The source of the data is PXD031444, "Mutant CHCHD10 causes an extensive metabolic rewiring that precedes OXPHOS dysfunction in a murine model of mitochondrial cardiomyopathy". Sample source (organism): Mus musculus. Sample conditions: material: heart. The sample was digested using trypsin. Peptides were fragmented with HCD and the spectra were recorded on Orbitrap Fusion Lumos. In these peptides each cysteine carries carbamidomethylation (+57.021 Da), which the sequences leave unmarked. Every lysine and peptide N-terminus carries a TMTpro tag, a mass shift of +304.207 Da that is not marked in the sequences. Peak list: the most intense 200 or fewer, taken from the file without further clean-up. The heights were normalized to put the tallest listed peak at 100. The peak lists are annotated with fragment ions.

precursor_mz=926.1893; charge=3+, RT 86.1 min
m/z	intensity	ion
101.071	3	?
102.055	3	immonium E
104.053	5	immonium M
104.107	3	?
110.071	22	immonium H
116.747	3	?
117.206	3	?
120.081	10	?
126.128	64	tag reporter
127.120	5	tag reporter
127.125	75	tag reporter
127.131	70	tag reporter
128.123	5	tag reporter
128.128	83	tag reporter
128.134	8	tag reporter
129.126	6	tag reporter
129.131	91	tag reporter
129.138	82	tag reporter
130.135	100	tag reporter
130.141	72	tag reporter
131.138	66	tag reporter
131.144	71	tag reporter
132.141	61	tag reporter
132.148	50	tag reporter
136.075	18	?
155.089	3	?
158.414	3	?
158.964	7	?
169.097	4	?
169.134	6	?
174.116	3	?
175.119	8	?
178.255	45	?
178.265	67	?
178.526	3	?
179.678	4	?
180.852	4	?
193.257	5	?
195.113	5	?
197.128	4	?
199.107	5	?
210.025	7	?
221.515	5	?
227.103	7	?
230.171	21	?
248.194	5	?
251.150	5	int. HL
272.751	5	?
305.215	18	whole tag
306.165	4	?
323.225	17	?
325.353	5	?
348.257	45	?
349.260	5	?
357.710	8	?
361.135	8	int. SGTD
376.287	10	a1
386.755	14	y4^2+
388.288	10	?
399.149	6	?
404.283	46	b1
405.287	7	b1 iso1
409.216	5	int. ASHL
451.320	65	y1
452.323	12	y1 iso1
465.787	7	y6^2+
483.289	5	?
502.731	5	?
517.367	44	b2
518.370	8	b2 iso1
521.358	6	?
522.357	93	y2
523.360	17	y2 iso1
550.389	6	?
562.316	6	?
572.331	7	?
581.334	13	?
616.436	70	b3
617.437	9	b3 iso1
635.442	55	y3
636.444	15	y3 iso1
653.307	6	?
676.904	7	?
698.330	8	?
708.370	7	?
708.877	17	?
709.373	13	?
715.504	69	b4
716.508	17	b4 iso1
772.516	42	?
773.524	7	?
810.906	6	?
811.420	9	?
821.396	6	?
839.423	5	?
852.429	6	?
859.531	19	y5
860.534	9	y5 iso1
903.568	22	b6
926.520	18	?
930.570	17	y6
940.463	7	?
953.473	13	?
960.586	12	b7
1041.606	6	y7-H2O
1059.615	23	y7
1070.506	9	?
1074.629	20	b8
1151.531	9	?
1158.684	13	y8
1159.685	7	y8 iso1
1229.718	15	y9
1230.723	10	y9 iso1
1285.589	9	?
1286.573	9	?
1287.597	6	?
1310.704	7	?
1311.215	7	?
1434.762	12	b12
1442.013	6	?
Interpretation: VLVVGMGNSGTDIAVEASHLAK
Match confidence: 0.99
PTMs: only the fixed ones | Calculated mass: 2775.5450 Da | Explained intensity: 72% | Cleavages seen: 17 of 21 | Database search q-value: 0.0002 | Protein: Flavin-containing monooxygenase 1 (Fmo1, P50285) | Position in protein: 187-208 | Organism: Mus musculus | Order taken from the database: G5-M6, S9-D12